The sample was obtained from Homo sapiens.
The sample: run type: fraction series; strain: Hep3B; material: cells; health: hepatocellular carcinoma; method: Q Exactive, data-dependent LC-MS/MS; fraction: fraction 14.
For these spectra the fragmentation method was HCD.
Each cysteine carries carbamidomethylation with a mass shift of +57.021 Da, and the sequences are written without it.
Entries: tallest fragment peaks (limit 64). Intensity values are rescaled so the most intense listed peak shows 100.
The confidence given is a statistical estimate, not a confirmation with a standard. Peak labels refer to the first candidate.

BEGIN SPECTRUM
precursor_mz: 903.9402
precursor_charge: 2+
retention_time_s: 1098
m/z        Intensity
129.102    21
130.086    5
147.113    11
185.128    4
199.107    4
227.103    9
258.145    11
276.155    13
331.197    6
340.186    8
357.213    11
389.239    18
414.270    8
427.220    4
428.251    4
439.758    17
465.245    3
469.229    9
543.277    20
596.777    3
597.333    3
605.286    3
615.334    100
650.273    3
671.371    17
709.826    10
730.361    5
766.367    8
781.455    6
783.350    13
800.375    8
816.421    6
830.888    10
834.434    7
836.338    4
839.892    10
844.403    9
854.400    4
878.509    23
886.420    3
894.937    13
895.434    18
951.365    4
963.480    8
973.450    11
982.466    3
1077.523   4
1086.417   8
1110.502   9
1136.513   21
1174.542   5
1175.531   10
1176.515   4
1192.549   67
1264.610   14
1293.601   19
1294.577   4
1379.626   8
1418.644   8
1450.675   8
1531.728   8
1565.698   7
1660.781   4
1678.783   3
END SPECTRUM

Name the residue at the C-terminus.
It is lysine (K).

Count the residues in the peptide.
It has 15 residues.

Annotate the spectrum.
147.113 (y1 +K) | 276.155 (y2 +E) | 389.239 (y3 +L) | 615.334 (y5 +PE) | 730.361 (y6 +D) | 844.403 (y7 +N) | 973.450 (y8 +E) | 1136.513 (y9 +Y) | 1264.610 (y10 +K) | 1379.626 (y11 +D) | 1450.675 (y12 +A) | 1565.698 (y13 +D) | 783.350 (y13 2+) | 1678.783 (y14 +L) | 839.892 (y14 2+) | 357.213 (b3 +KLD) | 428.251 (b4 +A) | 543.277 (b5 +D) | 671.371 (b6 +K) | 834.434 (b7 +Y) | 963.480 (b8 +E) | 1077.523 (b9 +N) | 1192.549 (b10 +D) | 596.777 (b10 2+) | 1418.644 (b12 +PE) | 709.826 (b12 2+) | 1531.728 (b13 +L) | 766.367 (b13 2+) | 1660.781 (b14 +E) | 830.888 (b14 2+) | 129.102 (y1-H2O) | 130.086 (y1-NH3) | 258.145 (y2-H2O) | 340.186 (b3-NH3) | 816.421 (b7-H2O) | 1174.542 (b10-H2O) | 1175.531 (b10-NH3) | 894.937 (precursor-H2O 2+) | 895.434 (precursor-NH3 2+) | 199.107 (int PE-CO) | 227.103 (int PE) | 469.229 (int PELE)

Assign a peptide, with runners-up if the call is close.
KLDADKYENDPELEK
Posterior probability: 0.99

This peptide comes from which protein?
Acireductone dioxygenase (ADI1, Q9BV57), residues 40 to 54.